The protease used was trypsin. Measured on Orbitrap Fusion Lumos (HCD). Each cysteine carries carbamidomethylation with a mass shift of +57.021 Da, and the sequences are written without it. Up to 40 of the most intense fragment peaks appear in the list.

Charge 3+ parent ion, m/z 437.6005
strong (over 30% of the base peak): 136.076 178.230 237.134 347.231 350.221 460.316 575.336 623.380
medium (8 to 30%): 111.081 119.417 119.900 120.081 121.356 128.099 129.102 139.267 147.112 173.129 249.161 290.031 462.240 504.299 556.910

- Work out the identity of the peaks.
  147.112	y1 +K
347.231	y3 +SI
460.316	y4 +L
623.380	y5 +Y
237.134	b2 +VH
350.221	b3 +I
504.299	b5 +PG
575.336	b6 +A
129.102	y1-H2O
136.076	imm. Y

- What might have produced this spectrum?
  VHIPGAIYLSIK (99%)

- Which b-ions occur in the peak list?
  b2, b3, b5 and b6.